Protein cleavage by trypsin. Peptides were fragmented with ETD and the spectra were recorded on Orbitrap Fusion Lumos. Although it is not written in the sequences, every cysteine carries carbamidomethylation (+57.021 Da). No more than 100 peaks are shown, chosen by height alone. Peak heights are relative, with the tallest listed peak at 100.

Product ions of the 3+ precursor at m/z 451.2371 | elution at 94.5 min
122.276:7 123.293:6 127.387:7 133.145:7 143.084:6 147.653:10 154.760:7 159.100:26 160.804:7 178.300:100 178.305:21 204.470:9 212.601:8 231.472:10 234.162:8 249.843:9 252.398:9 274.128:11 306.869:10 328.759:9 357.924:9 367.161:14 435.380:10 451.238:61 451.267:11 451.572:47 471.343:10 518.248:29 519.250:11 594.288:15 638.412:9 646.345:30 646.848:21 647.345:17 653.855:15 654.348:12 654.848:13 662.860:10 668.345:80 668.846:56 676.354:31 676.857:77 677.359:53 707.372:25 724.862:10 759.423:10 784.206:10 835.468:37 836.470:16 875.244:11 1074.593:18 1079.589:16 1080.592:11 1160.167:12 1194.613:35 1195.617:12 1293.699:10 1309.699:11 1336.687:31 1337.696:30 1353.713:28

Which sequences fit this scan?
DFSVQIKFPDR, high

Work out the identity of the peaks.
159.100 z1; 274.128 z2; 367.161 c3; 451.238 prec^3; 451.572 prec^3 M+1; 518.248 z4; 519.250 z4 M+1; 594.288 c5; 646.345 z5; 647.345 z5 M+1; 676.354 prec^2; 707.372 c6; 759.423 z6; 835.468 c7; 836.470 c7 M+1; 1074.593 z9+H; 1079.589 c9; 1080.592 c9 M+1; 1194.613 c10; 1195.617 c10 M+1

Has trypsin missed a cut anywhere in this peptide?
The count is 1, after K7.

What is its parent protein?
Vigilin (HDLBP, Q00341), residues 902 to 912.